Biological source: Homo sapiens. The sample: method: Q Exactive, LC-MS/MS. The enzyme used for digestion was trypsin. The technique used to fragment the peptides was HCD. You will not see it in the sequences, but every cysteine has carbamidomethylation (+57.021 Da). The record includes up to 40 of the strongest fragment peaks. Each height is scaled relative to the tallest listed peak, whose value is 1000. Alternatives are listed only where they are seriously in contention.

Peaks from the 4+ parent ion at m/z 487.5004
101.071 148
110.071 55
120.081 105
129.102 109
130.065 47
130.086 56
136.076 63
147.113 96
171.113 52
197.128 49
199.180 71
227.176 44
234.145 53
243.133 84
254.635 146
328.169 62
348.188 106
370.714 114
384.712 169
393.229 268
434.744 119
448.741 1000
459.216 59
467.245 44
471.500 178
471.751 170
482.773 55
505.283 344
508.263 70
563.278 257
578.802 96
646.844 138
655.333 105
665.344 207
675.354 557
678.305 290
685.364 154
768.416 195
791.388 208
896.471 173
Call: HRVDFLQLM(ox)IDSQNSK (prob. 0.99)
Modified residues: oxidation on M9; Molecular formula: C83H135N25O27S; Explained intensity: 67%; Bonds covered: 11 of 15; Neutral mass: 1945.972 Da
Ions assigned: 101.071 is Imm-Q, 110.071 is Imm-H, 120.081 is Imm-F, 129.102 is y1-18, 130.086 is y1-17, 147.113 is y1, 234.145 is y2, 254.635 is b4^2, 328.169 is b5^2, 348.188 is y3, 384.712 is b6^2, 448.741 is b7^2, 459.216 is y4-17, 471.500 is parent-64^4, 471.751 is parent-64^4 isotope, 505.283 is b8^2, 508.263 is b4, 563.278 is y5, 578.802 is b9^2, 655.333 is b5, 678.305 is y6, 768.416 is b6, 791.388 is y7, 896.471 is b7